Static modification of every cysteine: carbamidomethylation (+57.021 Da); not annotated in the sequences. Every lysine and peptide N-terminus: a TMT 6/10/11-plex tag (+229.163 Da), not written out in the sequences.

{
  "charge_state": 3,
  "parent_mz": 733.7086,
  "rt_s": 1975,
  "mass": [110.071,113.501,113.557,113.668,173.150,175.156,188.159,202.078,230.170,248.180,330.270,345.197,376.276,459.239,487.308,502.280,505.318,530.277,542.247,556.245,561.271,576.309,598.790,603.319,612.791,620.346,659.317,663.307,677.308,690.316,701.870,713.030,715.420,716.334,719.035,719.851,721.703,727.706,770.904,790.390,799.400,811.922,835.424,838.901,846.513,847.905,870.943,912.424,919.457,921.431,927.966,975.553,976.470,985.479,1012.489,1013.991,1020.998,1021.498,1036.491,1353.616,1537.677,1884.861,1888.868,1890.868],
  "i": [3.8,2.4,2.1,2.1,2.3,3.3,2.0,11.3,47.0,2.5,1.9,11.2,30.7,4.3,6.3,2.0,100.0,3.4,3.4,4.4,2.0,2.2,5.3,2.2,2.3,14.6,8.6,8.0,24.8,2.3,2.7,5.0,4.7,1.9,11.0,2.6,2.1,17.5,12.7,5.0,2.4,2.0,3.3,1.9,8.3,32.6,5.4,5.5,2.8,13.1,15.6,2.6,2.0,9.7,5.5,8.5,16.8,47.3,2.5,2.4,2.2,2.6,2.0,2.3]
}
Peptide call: DNAEGTGSQLEILDEK with a sodium ion in place of a proton (+21.982 Da) (unlocalised)
Conf.: highly likely
Ion assignments:
- y2, 505.318
- tag ion, 230.170
- y1, 376.276
- parent-H2O+++, 727.706
- y15++, 927.966
- y3, 620.346
- y12++, 770.904
- b1, 345.197
- b4, 659.317
- y5, 846.513
- y2-H2O, 487.308
- y14++, 870.943
- y4-H2O, 715.420
- b2, 459.239
- b3, 530.277
- y13++, 835.424
- y15-NH3++, 919.457
- b11, 1353.616
- y3-NH3, 603.319
- a3, 502.280
- b5, 716.334

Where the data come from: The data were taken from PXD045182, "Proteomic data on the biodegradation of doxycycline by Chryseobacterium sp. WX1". The analysed material came from Chryseobacterium sp. P567. The sample: strain: WX1; material: cells; time: 24 h; medium: doxycycline degradation medium. The sample was digested using trypsin. Instrument: Orbitrap Exploris 480; fragmentation: HCD.